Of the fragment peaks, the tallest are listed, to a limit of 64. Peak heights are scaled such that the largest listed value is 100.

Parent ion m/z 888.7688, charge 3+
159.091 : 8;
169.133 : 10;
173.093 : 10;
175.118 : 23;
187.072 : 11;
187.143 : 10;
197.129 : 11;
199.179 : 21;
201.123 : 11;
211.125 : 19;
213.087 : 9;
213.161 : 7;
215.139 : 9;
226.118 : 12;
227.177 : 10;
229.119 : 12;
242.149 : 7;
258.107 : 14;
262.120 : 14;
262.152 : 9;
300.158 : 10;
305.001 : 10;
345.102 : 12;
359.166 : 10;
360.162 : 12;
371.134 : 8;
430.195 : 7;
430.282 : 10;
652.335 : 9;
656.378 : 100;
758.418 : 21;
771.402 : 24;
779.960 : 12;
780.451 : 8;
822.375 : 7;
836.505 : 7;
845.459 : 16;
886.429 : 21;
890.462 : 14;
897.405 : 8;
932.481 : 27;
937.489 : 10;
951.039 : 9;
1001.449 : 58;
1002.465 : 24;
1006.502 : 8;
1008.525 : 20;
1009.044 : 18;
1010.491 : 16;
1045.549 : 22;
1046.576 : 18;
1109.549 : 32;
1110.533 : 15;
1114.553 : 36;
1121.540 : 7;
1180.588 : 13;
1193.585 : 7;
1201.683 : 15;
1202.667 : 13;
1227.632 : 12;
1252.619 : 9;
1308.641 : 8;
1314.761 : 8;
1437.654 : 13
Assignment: ATADAVAC[+57.0215]HLVAAGELIDDDPEAALR
Certainty: 99%
Alternatives: nothing close
Modifications: carbamidomethylation on C8
Calculated mass: 2663.2861 Da
Precursor mass error: -0.6 ppm
Matched intensity: 49%
Backbone bonds with an ion: 16 of 25
Species: Mycobacterium tuberculosis
Observed mass: 2663.285 Da
Peak annotations:
159.091 : 8 "none";
169.133 : 10 "none";
173.093 : 10 "b2+";
175.118 : 23 "y1+";
187.072 : 11 "internal AD";
187.143 : 10 "none";
197.129 : 11 "none";
199.179 : 21 "none";
201.123 : 11 "internal ID-CO";
211.125 : 19 "none";
213.087 : 9 "internal DP";
213.161 : 7 "internal LV";
215.139 : 9 "none";
226.118 : 12 "b3-H2O+";
227.177 : 10 "internal LI";
229.119 : 12 "internal ID";
242.149 : 7 "none";
258.107 : 14 "none";
262.120 : 14 "none";
262.152 : 9 "none";
300.158 : 10 "internal GEL";
305.001 : 10 "none";
345.102 : 12 "none";
359.166 : 10 "b4+";
360.162 : 12 "none";
371.134 : 8 "none";
430.195 : 7 "b5+";
430.282 : 10 "y4+";
652.335 : 9 "none";
656.378 : 100 "y6+";
758.418 : 21 "none";
771.402 : 24 "y7+";
779.960 : 12 "none";
780.451 : 8 "none";
822.375 : 7 "none";
836.505 : 7 "none";
845.459 : 16 "none";
886.429 : 21 "y8+";
890.462 : 14 "none";
897.405 : 8 "b9+";
932.481 : 27 "none";
937.489 : 10 "none";
951.039 : 9 "none";
1001.449 : 58 "y9+";
1002.465 : 24 "none";
1006.502 : 8 "none";
1008.525 : 20 "none";
1009.044 : 18 "none";
1010.491 : 16 "b10+";
1045.549 : 22 "none";
1046.576 : 18 "none";
1109.549 : 32 "b11+";
1110.533 : 15 "none";
1114.553 : 36 "y10+";
1121.540 : 7 "none";
1180.588 : 13 "b12+";
1193.585 : 7 "none";
1201.683 : 15 "none";
1202.667 : 13 "none";
1227.632 : 12 "y11+";
1252.619 : 9 "none";
1308.641 : 8 "b14+";
1314.761 : 8 "none";
1437.654 : 13 "b15+"

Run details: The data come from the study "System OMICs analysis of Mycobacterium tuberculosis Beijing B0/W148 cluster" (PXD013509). The sample was sourced from Mycobacterium tuberculosis. The sample: material: cells; medium: Middlebrook 7H9 with OADC; extract: whole-cell lysate, in-gel trypsin digest. Digestion of the proteins employed trypsin. Measurements were performed with Q Exactive as the instrument.